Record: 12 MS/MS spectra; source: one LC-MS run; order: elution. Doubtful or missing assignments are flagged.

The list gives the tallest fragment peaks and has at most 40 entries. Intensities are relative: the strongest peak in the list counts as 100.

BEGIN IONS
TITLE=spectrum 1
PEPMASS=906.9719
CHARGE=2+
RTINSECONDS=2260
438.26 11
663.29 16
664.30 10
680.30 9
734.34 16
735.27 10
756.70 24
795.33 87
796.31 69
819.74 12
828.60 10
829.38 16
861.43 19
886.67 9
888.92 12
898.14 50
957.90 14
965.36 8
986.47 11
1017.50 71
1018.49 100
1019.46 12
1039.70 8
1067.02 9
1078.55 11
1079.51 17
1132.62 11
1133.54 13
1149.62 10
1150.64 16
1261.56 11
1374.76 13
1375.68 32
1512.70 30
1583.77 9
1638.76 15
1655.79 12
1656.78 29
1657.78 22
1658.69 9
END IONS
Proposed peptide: [TMT6plex]-AHNQDLGLAGSC[Carbamidomethyl]LAR with an M+1 precursor (prob. 40%); [TMT6plex]-AHNQ[Deamidated]DLGLAGSC[Carbamidomethyl]LAR (prob. 15%); none of these (prob. 45%)
Peak labels for the first candidate: [(438.26, "b2"), (663.29, "y6 or b4-NH3"), (680.30, "b4"), (734.34, "y7"), (735.27, "y7+i"), (795.33, "b5"), (829.38, "y8-H2O"), (965.36, "b7"), (1017.50, "y10"), (1078.55, "b8"), (1132.62, "y11"), (1149.62, "b9"), (1374.76, "y13")]

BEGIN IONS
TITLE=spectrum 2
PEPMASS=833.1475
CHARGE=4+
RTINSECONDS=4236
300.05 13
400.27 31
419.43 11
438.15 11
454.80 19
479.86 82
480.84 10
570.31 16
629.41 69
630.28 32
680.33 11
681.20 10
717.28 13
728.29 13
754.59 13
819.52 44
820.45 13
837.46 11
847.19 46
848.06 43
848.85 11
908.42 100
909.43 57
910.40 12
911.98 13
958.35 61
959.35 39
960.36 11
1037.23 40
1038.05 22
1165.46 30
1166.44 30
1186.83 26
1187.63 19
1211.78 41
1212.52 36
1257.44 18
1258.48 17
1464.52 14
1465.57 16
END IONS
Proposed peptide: [TMT6plex]-GLP[Oxidation]GPP[Oxidation]GAP[Oxidation]GPQGFQGPPGEP[Oxidation]GEP[Oxidation]GASGPM[Oxidation]GPR (prob. 20%); [TMT6plex]-GLP[Oxidation]GPP[Oxidation]GAP[Oxidation]GPQGFQGPPGEP[Oxidation]GEP[Oxidation]GASGP[Oxidation]MGPR (prob. 10%); [TMT6plex]-GLP[Oxidation]GPP[Oxidation]GAP[Oxidation]GPQGFQGPPGEP[Oxidation]GEP[Oxidation]GASGPMGP[Oxidation]R (prob. 10%); none of these (prob. 60%)
Peak labels for the first candidate: [(400.27, "b2"), (419.43, "b7^2"), (454.80, "b8^2"), (479.86, "y10^2"), (570.31, "b4"), (629.41, "y13^2"), (630.28, "y6"), (717.28, "y7"), (754.59, "b14^2"), (819.52, "y17^2"), (837.46, "b7"), (847.19, "b16^2"), (908.42, "b8"), (909.43, "b8+i"), (911.98, "y19^2"), (958.35, "y10"), (959.35, "y10+i"), (1037.23, "b20^2"), (1186.83, "b23^2"), (1211.78, "y25^2"), (1257.44, "y13"), (1258.48, "y13+i"), (1465.57, "y31^2")]

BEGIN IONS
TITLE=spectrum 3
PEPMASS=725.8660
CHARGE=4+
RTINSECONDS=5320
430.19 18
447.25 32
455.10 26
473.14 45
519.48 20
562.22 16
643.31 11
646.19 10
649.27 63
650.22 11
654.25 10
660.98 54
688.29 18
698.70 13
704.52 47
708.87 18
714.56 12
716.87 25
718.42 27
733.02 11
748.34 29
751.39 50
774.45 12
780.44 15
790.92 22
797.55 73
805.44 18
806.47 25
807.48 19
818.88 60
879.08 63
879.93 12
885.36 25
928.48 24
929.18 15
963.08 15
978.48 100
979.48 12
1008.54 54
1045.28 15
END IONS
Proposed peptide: [TMT6plex]-LRIPQVTPADSGEYVC[Carbamidomethyl]HVSN[Deamidated]GAGSR (prob. 98%)
Precursor error: -3.5 ppm
Explained intensity: 61%
Organism: Homo sapiens
Peak labels: [(430.19, "y5-NH3"), (447.25, "y5"), (519.48, "b7^2"), (562.22, "y6"), (649.27, "y7"), (650.22, "y7+i"), (654.25, "y12^2"), (660.98, "b10^2"), (704.52, "b11^2"), (733.02, "b12^2"), (748.34, "y8"), (751.39, "b18^3"), (790.92, "y15^2"), (797.55, "b13^2"), (818.88, "b20^3"), (879.08, "b14^2"), (885.36, "y9"), (928.48, "b15^2"), (1008.54, "b16^2"), (1045.28, "y10")]

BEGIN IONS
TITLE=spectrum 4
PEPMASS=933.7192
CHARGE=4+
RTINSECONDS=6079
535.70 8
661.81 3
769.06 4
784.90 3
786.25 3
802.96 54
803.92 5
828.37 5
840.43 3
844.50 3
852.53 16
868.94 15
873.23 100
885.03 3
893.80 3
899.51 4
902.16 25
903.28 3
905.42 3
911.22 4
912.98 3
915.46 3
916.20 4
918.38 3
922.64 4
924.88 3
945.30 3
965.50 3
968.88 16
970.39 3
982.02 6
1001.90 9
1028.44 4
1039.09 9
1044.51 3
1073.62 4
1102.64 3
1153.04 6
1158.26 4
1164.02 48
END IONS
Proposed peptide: IEPSSSQVAEGQTLDLNC[Carbamidomethyl]VVPGQSHAQVTWHK[TMT6plex] (prob. 99%)
Precursor error: -2.7 ppm
Explained intensity: 47%
Organism: Homo sapiens
Peak labels: [(802.96, "y12^2"), (852.53, "y13^2"), (902.16, "y14^2 or y22^3"), (965.50, "b18^2"), (968.88, "y24^3"), (1001.90, "y25^3"), (1028.44, "b10"), (1039.09, "y16^2"), (1153.04, "y18^2"), (1164.02, "y30^3")]

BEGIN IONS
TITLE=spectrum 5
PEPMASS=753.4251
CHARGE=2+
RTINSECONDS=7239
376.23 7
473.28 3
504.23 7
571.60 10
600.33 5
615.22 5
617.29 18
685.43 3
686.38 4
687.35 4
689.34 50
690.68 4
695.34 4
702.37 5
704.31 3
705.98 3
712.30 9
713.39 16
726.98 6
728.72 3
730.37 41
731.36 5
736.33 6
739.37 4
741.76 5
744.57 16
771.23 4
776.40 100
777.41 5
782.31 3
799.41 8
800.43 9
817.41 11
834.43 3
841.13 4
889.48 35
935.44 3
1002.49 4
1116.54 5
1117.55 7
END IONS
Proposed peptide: FEINLISPDTK[TMT6plex] (prob. 99%)
Precursor error: +1.1 ppm
Explained intensity: 79%
Organism: Homo sapiens
Peak labels: [(376.23, "y1"), (504.23, "b4"), (600.33, "b5-NH3"), (617.29, "b5"), (689.34, "y4"), (702.37, "a6"), (712.30, "b6-H2O"), (713.39, "b6-NH3"), (730.37, "b6"), (731.36, "b6+i"), (744.57, "p-H2O^2"), (776.40, "y5"), (777.41, "y5+i"), (799.41, "b7-H2O"), (800.43, "b7-NH3"), (817.41, "b7"), (889.48, "y6"), (1002.49, "y7"), (1116.54, "y8")]

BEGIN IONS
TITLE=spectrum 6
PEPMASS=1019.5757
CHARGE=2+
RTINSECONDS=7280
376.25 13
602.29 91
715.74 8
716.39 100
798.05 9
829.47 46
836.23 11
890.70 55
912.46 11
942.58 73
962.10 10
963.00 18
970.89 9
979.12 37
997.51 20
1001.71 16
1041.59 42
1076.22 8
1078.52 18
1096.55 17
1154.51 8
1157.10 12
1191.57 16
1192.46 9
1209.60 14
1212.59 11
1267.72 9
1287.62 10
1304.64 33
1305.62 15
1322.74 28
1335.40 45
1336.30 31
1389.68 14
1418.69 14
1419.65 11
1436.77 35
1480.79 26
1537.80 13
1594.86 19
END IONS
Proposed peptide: TLASAGGPDNLVLLNPEK[TMT6plex] (prob. 99%)
Precursor error: +2.9 ppm
Explained intensity: 68%
Organism: Homo sapiens
Peak labels: [(376.25, "y1"), (602.29, "y3"), (716.39, "y4"), (798.05, "y13^2"), (829.47, "y5"), (912.46, "y16^2"), (942.58, "y6"), (997.51, "b11"), (1041.59, "y7"), (1078.52, "b12-H2O"), (1096.55, "b12"), (1191.57, "b13-H2O"), (1192.46, "b13-H2O+i"), (1209.60, "b13"), (1304.64, "b14-H2O"), (1305.62, "b14-H2O+i"), (1322.74, "b14"), (1418.69, "b15-H2O"), (1419.65, "b15-H2O+i"), (1436.77, "b15"), (1480.79, "y11"), (1537.80, "y12"), (1594.86, "y13")]

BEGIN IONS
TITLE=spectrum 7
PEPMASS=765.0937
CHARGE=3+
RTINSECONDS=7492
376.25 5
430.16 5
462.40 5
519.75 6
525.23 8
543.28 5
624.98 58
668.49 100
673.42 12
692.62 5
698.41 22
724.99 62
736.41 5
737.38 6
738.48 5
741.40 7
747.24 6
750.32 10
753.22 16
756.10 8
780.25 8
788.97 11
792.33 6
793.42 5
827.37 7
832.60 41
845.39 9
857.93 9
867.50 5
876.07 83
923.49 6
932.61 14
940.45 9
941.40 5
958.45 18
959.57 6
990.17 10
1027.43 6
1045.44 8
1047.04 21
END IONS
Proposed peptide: TVNDLSSQLSPLDLHPSLK[TMT6plex] (prob. 99%)
Precursor error: +2.8 ppm
Explained intensity: 84%
Organism: Homo sapiens
Peak labels: [(376.25, "y1"), (430.16, "b4"), (462.40, "y6^2"), (519.75, "y7^2"), (525.23, "b5-H2O"), (543.28, "b5"), (624.98, "y9^2"), (668.49, "y10^2"), (673.42, "y4"), (698.41, "y17^3"), (724.99, "y11^2"), (780.25, "y12-H2O^2 or y12-NH3^2"), (788.97, "y12^2"), (827.37, "b8-H2O"), (832.60, "y13^2"), (845.39, "b8"), (876.07, "y14^2"), (932.61, "y15^2"), (940.45, "b9-H2O"), (941.40, "b9-H2O+i"), (958.45, "b9"), (990.17, "y16^2"), (1027.43, "b10-H2O"), (1045.44, "b10"), (1047.04, "y17^2")]

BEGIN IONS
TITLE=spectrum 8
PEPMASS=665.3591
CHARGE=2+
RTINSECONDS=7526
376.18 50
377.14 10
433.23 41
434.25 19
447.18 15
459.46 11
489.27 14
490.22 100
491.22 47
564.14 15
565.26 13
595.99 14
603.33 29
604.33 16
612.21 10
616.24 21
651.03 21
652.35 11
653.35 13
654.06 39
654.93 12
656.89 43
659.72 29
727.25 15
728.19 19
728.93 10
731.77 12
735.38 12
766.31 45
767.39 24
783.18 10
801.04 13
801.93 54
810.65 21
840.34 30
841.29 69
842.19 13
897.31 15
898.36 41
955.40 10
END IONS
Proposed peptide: GFDLMYIGGK[TMT6plex] (prob. 99%)
Precursor error: +2.6 ppm
Explained intensity: 37%
Organism: Homo sapiens
Peak labels: [(376.18, "y1"), (377.14, "y1+i"), (433.23, "y2"), (490.22, "y3"), (564.14, "b5"), (603.33, "y4"), (727.25, "b6"), (766.31, "y5"), (767.39, "y5+i"), (840.34, "b7"), (897.31, "b8")]

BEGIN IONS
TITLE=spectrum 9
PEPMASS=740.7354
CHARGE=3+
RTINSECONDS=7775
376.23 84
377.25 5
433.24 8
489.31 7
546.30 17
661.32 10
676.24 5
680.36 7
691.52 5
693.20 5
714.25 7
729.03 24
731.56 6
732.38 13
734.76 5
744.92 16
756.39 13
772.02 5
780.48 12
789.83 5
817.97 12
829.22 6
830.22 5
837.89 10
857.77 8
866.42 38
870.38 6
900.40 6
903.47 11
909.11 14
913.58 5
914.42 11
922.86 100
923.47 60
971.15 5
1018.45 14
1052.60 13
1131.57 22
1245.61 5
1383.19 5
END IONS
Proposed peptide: [TMT6plex]-IQEGVFDINNEAN[Deamidated]GIK[TMT6plex] (prob. 99%)
Precursor error: +0.2 ppm
Explained intensity: 65%
Organism: Homo sapiens
Peak labels: [(376.23, "y1"), (377.25, "y1+i"), (489.31, "y2"), (546.30, "y3"), (661.32, "y4"), (680.36, "b10^2"), (732.38, "y5"), (734.76, "p-H2O^3"), (744.92, "b11^2"), (756.39, "b5"), (780.48, "b12^2"), (837.89, "b13^2"), (866.42, "b14^2"), (903.47, "b6"), (914.42, "b15-H2O^2 or b15-NH3^2"), (922.86, "b15^2"), (1018.45, "b7"), (1131.57, "b8"), (1245.61, "b9")]

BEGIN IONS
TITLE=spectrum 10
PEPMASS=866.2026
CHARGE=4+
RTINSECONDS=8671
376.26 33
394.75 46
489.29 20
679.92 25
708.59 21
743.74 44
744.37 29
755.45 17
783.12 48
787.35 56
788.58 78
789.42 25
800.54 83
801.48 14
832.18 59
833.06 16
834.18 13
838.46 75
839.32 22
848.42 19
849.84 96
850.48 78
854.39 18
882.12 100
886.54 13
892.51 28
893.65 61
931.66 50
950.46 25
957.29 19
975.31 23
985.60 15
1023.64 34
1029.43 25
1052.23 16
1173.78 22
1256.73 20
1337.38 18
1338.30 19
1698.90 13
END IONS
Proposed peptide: [TMT6plex]-QVSVTNDGSQLGALVSPEC[Carbamidomethyl]GDLSEPTTLK[TMT6plex] with an M+1 precursor (prob. 90%)
Explained intensity: 57%
Organism: Homo sapiens
Peak labels: [(376.26, "y1"), (394.75, "y5^2"), (489.29, "y2"), (679.92, "b11^2"), (708.59, "b12^2"), (744.37, "b5"), (788.58, "y5"), (789.42, "y5+i"), (800.54, "b14^2"), (838.46, "y13^2"), (849.84, "b15^2"), (882.12, "y14^2"), (893.65, "b16^2"), (931.66, "y15^2"), (1023.64, "y17^2"), (1052.23, "y18^2"), (1337.38, "b24^2"), (1698.90, "b15")]

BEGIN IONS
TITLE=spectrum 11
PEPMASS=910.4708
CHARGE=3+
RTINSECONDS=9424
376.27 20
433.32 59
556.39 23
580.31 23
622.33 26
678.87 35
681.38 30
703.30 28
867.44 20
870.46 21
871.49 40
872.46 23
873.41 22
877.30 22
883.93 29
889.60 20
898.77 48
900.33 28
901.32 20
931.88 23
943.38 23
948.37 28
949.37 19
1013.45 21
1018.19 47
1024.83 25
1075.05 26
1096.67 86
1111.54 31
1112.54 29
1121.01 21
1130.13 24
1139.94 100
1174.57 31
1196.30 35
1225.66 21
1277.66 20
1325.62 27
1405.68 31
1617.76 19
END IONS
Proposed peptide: [TMT6plex]-GTGVSEDGELSIENPFGETFGK[TMT6plex] with an M+1 precursor (prob. 90%)
Explained intensity: 38%
Organism: Homo sapiens
Peak labels: [(376.27, "y1"), (433.32, "y2"), (556.39, "y8^2"), (580.31, "y3"), (622.33, "b11-H2O^2"), (678.87, "b12-H2O^2"), (681.38, "y4"), (867.44, "y6"), (898.77, "y14^2"), (931.88, "b16^2"), (1024.83, "b18^2"), (1075.05, "b19^2"), (1111.54, "y8"), (1174.57, "b10"), (1225.66, "y9"), (1617.76, "b14")]

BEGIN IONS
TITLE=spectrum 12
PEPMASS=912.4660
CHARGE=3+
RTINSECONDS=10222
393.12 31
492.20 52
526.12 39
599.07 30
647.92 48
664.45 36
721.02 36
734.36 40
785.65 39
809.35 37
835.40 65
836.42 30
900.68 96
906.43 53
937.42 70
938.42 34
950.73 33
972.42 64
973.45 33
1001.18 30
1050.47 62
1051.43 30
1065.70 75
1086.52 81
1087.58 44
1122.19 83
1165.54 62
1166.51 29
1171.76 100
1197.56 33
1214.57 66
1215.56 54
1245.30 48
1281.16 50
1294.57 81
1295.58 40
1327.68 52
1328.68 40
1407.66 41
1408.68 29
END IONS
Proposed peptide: [TMT6plex]-DFTSEQIDEILQNHTEIVFAR with an M+1 precursor (prob. 80%); [TMT6plex]-DFTSEQ[Deamidated]IDEILQNHTEIVFAR (prob. 10%); none of these (prob. 10%)
Organism: Homo sapiens
Peak labels for the first candidate: [(393.12, "y3"), (492.20, "y4 or b2"), (599.07, "y10-H2O^2 or y10-NH3^2"), (664.45, "y11^2"), (721.02, "y12^2"), (734.36, "y6"), (785.65, "y13^2"), (809.35, "b5"), (835.40, "y7"), (836.42, "y7+i"), (906.43, "p-H2O^3"), (937.42, "b6"), (938.42, "b6+i"), (950.73, "b14^2"), (972.42, "y8"), (973.45, "y8+i"), (1001.18, "b15^2"), (1050.47, "b7"), (1051.43, "b7+i"), (1065.70, "b16^2"), (1086.52, "y9"), (1087.58, "y9+i"), (1122.19, "y19^2 or b17^2"), (1165.54, "b8"), (1166.51, "b8+i"), (1171.76, "b18^2"), (1214.57, "y10"), (1215.56, "y10+i"), (1245.30, "b19^2"), (1294.57, "b9"), (1295.58, "b9+i"), (1327.68, "y11"), (1328.68, "y11+i"), (1407.66, "b10"), (1408.68, "b10+i")]

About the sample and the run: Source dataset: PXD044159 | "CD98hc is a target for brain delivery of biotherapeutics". Species: Homo sapiens. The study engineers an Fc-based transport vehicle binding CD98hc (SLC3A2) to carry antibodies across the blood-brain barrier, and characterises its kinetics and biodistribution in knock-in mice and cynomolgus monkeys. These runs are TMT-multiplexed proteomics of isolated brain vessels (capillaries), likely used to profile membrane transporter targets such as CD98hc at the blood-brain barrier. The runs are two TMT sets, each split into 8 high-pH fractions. The enzyme used for digestion was trypsin. Peptides were fragmented with CID and the spectra were recorded on Orbitrap Fusion. Expect fragment mass errors of up to 0.5 m/z.